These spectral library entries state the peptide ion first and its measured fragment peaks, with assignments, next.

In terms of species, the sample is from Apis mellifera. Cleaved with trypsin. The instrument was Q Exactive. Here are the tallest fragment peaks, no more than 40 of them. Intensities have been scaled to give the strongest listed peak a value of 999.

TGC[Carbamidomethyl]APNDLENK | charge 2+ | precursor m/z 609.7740
pk 110.07 73
pk 129.10 229 = y_1-H2O
pk 130.09 107 = y_1-NH3
pk 133.04 202 = immonium C(cam)
pk 147.11 144 = y_1
pk 149.04 64
pk 159.08 71 = b_2
pk 169.13 150
pk 175.12 87
pk 185.09 80
pk 203.10 69
pk 204.08 54
pk 212.10 49
pk 213.09 100
pk 221.08 155
pk 228.10 214
pk 239.09 160
pk 261.16 58 = y_2
pk 281.05 65
pk 285.01 243
pk 299.06 208
pk 299.14 79
pk 319.11 93 = b_3
pk 327.13 158 = int. PND
pk 355.07 999
pk 388.22 51
pk 400.98 79
pk 407.23 73
pk 415.04 100
pk 419.00 67
pk 569.26 70 = int. PNDLE
pk 682.35 55
pk 714.35 87 = y_6-H2O
pk 732.35 51 = y_6
pk 812.38 48 = y_7-NH3
pk 827.37 63
pk 829.41 448 = y_7
pk 882.42 52 = y_8-H2O
pk 900.45 126 = y_8
pk 957.46 73
Estimated probability: 0.99